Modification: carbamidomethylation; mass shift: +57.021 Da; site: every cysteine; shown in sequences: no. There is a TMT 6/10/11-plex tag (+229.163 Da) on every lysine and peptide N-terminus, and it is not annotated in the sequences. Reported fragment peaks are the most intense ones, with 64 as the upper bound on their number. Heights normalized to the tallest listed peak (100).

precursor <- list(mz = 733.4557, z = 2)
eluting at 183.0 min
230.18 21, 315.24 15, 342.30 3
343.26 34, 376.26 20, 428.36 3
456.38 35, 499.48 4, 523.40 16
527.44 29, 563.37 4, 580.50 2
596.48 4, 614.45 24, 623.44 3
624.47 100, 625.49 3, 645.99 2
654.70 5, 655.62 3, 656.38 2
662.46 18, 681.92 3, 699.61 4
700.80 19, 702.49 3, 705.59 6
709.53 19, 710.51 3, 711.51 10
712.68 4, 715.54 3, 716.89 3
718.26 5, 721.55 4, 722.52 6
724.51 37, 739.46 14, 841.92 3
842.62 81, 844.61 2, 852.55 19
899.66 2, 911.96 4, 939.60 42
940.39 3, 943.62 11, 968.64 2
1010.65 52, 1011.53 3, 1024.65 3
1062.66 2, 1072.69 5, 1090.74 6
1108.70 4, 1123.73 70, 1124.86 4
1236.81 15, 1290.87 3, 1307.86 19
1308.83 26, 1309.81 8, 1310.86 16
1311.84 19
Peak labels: 376.26 = y1 +K, 523.40 = y2 +F, 624.47 = y3 +T, 739.46 = y4 +D, 852.55 = y5 +L, 939.60 = y6 +S, 1010.65 = y7 +A, 1123.73 = y8 +L, 343.26 = b1 +I, 456.38 = b2 +L, 527.44 = b3 +A, 614.45 = b4 +S, 842.62 = b6 +LD, 943.62 = b7 +T, 1090.74 = b8 +F, 721.55 = y4-18, 722.52 = y4-17, 596.48 = b4-18, 709.53 = b5-18, 1072.69 = b8-18, 315.24 = a1, 428.36 = a2, 499.48 = a3, 699.61 = a5, 1062.66 = a8, 724.51 = p-18^2, 625.49 = y3 M+1, 710.51 = b5-18 M+1, 1011.53 = y7 M+1, 1124.86 = y8 M+1
Plausible peptides:
#1 ILASLDTFK, high
Modified residues: only the fixed ones
Calculated monoisotopic mass: 1464.8958 Da
Error: +0.7 ppm
Bond coverage: 8 of 8
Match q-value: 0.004
Precursor neutral mass: 1464.897 Da
Order not fixed by the main ion series: none

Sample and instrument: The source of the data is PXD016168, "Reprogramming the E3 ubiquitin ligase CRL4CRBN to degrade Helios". Material from Homo sapiens was analysed. Sample details: run type: fraction series; strain: Jurkat; material: cells; health: T-cell acute lymphoblastic leukemia cell line; time: 4 hours; tmt channels: vehicle (DMSO) x3, ALV1 1 µM, ALV2 1 µM; fraction: 15. The digesting enzyme was trypsin. These are CID spectra acquired on Orbitrap Fusion Lumos. Fragments were measured at unit resolution, so match them within 0.5 m/z.